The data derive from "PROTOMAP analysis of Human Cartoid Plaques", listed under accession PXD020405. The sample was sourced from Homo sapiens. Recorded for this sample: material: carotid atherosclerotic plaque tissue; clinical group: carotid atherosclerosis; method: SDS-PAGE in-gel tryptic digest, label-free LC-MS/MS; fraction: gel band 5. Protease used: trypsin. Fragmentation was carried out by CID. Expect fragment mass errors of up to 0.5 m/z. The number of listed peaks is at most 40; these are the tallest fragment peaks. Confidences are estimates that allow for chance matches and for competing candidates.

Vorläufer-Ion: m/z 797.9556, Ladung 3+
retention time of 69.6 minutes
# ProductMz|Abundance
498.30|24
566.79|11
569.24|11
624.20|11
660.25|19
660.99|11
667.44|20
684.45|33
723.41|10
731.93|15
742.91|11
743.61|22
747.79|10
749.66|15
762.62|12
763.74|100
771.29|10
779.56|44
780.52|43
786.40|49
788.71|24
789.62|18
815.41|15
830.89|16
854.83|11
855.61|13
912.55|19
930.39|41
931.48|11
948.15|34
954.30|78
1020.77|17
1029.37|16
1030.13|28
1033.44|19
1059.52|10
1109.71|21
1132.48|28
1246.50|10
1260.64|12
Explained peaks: y3 +YC[+57.0215]R 498.30, y4 +A 569.24, y5 +D 684.45, y6 +M 815.41, y7 +D 930.39, y8 +E 1059.52, y10 +NS 1260.64, b8 1033.44, b9 +V 1132.48, b9++ 566.79, b10 +N 1246.50, b11++ +S 667.44, b12++ +E 731.93, b14++ +DM 854.83, b15++ +D 912.55, b16++ +A 948.15, b17++ +Y 1029.37, b18++ +C[+57.0215] 1109.71, b6-H2O 771.29, y7 iso1 931.48
Sequences that fit: {"HC[+71.0371]EC[+57.0215]STDEVNSEDMDAYC[+57.0215]R": "likely, 65%", "none of these": "unlikely, 35%"}
Precursor neutral mass: 2390.845 Da